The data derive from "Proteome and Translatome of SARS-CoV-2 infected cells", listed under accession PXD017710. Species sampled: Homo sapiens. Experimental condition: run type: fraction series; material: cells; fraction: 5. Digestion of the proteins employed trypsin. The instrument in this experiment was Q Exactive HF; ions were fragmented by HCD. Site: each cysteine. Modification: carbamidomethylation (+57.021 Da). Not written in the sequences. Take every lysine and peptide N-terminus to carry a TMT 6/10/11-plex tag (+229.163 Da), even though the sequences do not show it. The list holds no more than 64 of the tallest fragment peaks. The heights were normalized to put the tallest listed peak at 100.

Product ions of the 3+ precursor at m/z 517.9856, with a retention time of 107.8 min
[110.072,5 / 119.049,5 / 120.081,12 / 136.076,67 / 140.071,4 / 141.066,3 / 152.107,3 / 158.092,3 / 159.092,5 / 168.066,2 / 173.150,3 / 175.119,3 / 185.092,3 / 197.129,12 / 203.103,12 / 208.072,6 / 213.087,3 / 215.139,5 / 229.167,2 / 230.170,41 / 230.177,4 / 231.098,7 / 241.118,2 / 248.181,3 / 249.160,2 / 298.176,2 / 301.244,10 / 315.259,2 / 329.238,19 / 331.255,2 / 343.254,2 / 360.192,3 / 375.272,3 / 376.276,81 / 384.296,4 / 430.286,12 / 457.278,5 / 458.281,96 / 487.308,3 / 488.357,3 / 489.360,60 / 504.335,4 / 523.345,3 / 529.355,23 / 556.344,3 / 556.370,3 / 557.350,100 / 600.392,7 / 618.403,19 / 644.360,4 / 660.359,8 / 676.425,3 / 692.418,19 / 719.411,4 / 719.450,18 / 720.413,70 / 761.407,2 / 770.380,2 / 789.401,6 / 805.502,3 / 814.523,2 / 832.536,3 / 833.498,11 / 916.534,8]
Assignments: 376.276 [y1], 489.360 [y2], 618.403 [y3], 719.450 [y4], 832.536 [y5], 329.238 [b1], 458.281 [b2], 557.350 [b3], 720.413 [b4], 833.498 [b5], 600.392 [y3-H2O], 814.523 [y5-H2O], 916.534 [b6-H2O], 301.244 [a1], 430.286 [a2], 529.355 [a3], 692.418 [a4], 805.502 [a5], 197.129 [internal LT-H2O], 203.103 [internal TE-CO], 213.087 [internal TE-H2O], 215.139 [internal LT], 231.098 [internal TE], 136.076 [immonium Y], 230.170 [whole tag]
Proposed sequence: VEVYLTELK, firm
Precursor mass error: +1.6 ppm
Intensity explained: 83%
Bonds covered: 8 of 8
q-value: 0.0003
Source protein: Ubiquitin carboxyl-terminal hydrolase 15 (USP15, Q9Y4E8)
Measured neutral mass: 1550.935 Da